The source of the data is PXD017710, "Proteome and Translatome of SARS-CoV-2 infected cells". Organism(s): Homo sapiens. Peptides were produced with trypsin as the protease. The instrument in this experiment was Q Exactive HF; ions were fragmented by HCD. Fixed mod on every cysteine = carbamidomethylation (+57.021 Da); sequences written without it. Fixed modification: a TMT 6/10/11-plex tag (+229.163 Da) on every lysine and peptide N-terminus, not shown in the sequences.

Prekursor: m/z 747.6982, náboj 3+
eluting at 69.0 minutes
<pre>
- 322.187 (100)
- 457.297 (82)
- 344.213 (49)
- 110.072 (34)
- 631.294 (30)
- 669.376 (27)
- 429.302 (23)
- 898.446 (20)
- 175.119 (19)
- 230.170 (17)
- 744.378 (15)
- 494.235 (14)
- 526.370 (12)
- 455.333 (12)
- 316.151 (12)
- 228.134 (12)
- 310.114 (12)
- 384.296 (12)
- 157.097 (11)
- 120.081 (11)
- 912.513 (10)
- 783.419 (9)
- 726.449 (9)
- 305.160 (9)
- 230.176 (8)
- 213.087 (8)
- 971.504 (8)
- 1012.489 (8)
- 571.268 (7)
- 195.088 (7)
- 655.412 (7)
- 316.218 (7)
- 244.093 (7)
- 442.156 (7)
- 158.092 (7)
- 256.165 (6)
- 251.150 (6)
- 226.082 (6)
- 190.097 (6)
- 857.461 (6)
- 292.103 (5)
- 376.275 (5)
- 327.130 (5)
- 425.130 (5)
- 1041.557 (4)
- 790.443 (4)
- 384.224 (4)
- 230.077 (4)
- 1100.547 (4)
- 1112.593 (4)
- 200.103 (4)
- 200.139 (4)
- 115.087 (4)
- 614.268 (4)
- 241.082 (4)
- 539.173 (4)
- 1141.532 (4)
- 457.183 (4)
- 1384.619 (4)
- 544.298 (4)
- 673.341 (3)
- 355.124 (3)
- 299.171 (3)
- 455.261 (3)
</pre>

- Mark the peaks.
  y1 +R: 175.119
y2 +F: 322.187
y4 +GD: 494.235
y5 +H: 631.294
y5^2: 316.151
y6 +I: 744.378
y7 +L: 857.461
y8 +N: 971.504
y9 +E: 1100.547
b1 +N: 344.213
b2 +L: 457.297
b4 +PD: 669.376
b5 +N: 783.419
b6 +D: 898.446
b7 +N: 1012.489
b8 +E: 1141.532
b10 +EN: 1384.619
y1-NH3: 158.092
y2-NH3: 305.160
y5-NH3: 614.268
a1: 316.218
a2: 429.302
int. HG: 195.088
int. NL-CO: 200.139
int. PD: 213.087
int. NE-H2O: 226.082
int. NL: 228.134
int. DN: 230.077
int. NE: 244.093
int. IH: 251.150
int. HGD: 310.114
int. PDN: 327.130
int. PDND: 442.156
int. HGDF: 457.183
Imm-H: 110.072
Imm-F: 120.081
cleaved tag: 230.170

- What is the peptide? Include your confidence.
  1) NLPDNDNEENLIHGDFR (confident)

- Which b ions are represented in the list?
  b1, b2, b4, b5, b6, b7, b8 and b10.

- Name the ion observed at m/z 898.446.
  m/z 898.446 represents b6, namely the first 6 residues (NLPDND), charge 1+.